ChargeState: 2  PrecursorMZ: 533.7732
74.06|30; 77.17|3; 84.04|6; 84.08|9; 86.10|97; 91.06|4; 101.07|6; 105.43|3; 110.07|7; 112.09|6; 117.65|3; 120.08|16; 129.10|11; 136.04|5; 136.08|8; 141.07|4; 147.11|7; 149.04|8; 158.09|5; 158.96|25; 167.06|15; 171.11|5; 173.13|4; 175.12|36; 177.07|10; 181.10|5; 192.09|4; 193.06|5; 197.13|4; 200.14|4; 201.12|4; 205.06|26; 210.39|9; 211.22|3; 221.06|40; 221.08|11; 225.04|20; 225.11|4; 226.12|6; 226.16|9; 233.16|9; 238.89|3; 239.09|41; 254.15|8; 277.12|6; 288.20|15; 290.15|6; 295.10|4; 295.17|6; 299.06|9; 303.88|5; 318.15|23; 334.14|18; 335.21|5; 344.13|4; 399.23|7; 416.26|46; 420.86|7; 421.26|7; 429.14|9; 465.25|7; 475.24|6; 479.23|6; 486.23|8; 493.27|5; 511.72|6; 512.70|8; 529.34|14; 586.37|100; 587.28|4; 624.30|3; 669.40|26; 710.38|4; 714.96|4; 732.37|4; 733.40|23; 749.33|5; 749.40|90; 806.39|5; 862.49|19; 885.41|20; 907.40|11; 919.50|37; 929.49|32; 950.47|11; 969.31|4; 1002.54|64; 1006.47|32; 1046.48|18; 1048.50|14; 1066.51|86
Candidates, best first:
  M(+15.99)GLM(+31.99)GIQLR | 90%
Chemical formula: C43H79N13O14S2
Monoisotopic mass: 1065.5311 Da
Precursor error: +0.7 ppm
Share of listed intensity explained: 42%
Backbone bonds with an ion: 8 of 8
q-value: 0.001
Protein match: Small ribosomal subunit protein uS3 (rps3p, A0A060HGH8)
Residues: 173-181
Protein's organism: Nitrososphaera viennensis
Observed mass: 1065.532 Da
Fragment ions: {"y1+": 175.12, "y2+": 288.20, "y3+": 416.26, "y4+": 529.34, "y5+": 586.37, "y6+": 749.40, "y7+": 862.49, "y8+": 919.50, "b2+": 205.06, "b3+": 318.15, "y1-NH3+": 158.09, "y3-NH3+": 399.23, "y6-NH3+": 732.37, "b2-CH4SO+": 141.07, "b3-CH4SO+": 254.15, "b6-CH4SO+": 587.28, "a2+": 177.07, "a3+": 290.15, "internal GLM(+31.99)": 334.14, "imm. Q-NH3": 84.04, "imm. L/I": 86.10, "imm. Q": 101.07, "imm. R-NH3": 112.09}

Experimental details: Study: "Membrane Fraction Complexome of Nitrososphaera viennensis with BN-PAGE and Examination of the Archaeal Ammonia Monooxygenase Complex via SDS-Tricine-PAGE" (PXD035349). The sample was obtained from Nitrososphaera viennensis EN76. Conditions of this sample: strain: EN76; material: membrane fraction; medium: freshwater medium with ammonium chloride and pyruvate; setting: continuous bioreactor culture; extract: n-dodecyl-beta-D-maltoside solubilised membrane proteins, gel bands. Proteins were digested with trypsin. The instrument in this experiment was Q Exactive HF. Fragment m/z values are singly charged equivalents where a charge could be assigned, and as recorded otherwise.